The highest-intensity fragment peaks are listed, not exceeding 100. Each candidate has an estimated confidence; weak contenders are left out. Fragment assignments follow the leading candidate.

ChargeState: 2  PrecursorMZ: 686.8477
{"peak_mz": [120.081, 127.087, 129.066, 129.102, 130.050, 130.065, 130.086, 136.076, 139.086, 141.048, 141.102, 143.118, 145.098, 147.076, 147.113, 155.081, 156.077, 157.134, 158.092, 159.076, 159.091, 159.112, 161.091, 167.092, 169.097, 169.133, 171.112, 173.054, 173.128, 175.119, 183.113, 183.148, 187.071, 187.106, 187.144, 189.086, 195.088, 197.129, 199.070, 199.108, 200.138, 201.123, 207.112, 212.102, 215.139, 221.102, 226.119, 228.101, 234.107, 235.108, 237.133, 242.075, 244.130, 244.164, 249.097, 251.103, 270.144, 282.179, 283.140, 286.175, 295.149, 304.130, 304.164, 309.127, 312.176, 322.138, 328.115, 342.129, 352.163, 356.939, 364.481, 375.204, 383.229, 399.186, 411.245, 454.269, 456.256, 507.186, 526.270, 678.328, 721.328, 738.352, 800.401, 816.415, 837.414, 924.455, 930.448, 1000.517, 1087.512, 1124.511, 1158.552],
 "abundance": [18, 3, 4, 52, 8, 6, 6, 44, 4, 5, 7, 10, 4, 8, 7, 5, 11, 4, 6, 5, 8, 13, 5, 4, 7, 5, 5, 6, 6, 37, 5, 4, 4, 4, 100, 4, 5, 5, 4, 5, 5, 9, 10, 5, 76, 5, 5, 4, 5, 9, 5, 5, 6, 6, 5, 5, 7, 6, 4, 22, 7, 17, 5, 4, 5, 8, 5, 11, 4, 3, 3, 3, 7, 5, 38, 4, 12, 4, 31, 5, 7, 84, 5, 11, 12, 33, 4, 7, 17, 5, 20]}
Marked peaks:
| m/z | ion |
|---|---|
| 136.08 | Imm-Y |
| 158.09 | y1-NH3 |
| 159.11 | internal SV-CO |
| 169.10 | internal SV-H2O |
| 175.12 | y1 |
| 187.11 | internal SV |
| 187.14 | a2 |
| 197.13 | b2-H2O |
| 207.11 | internal AY-CO |
| 215.14 | b2 |
| 235.11 | internal AY |
| 237.13 | internal VH |
| 251.10 | internal YS |
| 286.18 | b3 |
| 295.15 | y2-NH3 |
| 304.13 | internal AYS-H2O |
| 312.18 | y2 |
| 322.14 | internal AYS |
| 328.12 | internal PDD |
| 352.16 | internal DVH |
| 399.19 | internal SVPD |
| 411.25 | y3 |
| 526.27 | y4 |
| 678.33 | parent-NH3²⁺ |
| 721.33 | y6-NH3 |
| 738.35 | y6 |
| 837.41 | y7 |
| 924.46 | y8 |
| 1087.51 | y9 |
| 1158.55 | y10 |
Assignment: TLAYSVPDDVHR 0.99
Mods: none
Elemental formula: C60H93N17O20
Calculated monoisotopic mass: 1371.6783 Da
Error: +1.9 ppm
Intensity explained: 61%
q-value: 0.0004
Precursor neutral mass: 1371.681 Da
Residues the ladder does not order: T1-L2, P7-D8

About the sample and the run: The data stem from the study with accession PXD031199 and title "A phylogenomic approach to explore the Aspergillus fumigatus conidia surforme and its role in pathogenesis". The sample: material: conidial surface peptides (trypsin shaving); medium: potato dextrose agar. enzyme=trypsin. Spectra were acquired on Q Exactive HF.